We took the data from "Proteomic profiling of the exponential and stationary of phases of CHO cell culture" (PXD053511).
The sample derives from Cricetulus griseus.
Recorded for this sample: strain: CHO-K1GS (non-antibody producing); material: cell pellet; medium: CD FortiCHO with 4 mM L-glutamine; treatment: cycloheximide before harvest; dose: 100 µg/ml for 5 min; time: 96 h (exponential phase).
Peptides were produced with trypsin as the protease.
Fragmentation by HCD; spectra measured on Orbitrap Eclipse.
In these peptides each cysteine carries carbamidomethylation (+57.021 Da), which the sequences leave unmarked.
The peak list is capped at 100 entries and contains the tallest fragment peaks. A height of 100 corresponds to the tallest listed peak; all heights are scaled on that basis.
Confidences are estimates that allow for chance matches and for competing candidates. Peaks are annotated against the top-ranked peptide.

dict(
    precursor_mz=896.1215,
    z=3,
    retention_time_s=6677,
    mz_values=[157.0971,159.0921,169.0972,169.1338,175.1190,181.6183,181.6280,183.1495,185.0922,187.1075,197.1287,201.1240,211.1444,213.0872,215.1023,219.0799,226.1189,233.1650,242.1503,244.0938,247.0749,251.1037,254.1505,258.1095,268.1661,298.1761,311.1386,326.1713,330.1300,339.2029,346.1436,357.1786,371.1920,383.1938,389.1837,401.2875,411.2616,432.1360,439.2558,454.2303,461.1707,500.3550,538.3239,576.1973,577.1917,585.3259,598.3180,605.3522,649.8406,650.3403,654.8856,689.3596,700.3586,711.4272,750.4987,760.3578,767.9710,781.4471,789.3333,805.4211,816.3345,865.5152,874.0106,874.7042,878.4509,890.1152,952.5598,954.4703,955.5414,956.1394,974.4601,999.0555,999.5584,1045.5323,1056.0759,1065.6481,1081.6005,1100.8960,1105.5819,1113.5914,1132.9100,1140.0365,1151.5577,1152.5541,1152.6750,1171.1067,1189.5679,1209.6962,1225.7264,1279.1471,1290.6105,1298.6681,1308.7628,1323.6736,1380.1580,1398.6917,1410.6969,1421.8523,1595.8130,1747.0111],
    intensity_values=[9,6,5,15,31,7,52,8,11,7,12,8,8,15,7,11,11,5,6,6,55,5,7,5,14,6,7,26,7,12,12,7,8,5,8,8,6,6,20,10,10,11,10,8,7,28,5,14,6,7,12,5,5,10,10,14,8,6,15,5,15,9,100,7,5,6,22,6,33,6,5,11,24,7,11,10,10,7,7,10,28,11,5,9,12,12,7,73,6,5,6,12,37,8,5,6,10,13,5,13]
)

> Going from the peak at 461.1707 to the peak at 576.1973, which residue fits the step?
Observed difference: 115.0266. Matching residue: aspartate (D). Residue mass: 115.0269.

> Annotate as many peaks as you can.
int. VG	157.0971
y1	175.1190
int. PD-CO	185.0922
int. DV-CO	187.1075
int. SL	201.1240
int. PD	213.0872
int. DV	215.1023
a2	219.0799
b2	247.0749
int. SY	251.1037
int. PDL	326.1713
int. DVD	330.1300
b3	346.1436
y3	401.2875
int. DDNS	432.1360
int. PDLL	439.2558
b4	461.1707
y4	500.3550
int. PDLLV	538.3239
b5	576.1973
y11^2	605.3522
y12^2	654.8856
y13^2	711.4272
y6	750.4987
y14^2	767.9710
y16^2	874.0106
precursor-H2O^3	890.1152
y8	952.5598
y17^2	955.5414
y18^2	999.0555
y18^2 M+1	999.5584
y19^2	1056.0759
y9	1065.6481
y20^2	1113.5914
y10	1152.6750
y21^2	1171.1067
y11	1209.6962
y12	1308.7628
y13	1421.8523
y16	1747.0111

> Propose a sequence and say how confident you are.
MDVDDNSYPDLLVGSLSDHIVLLR (prob. 0.99)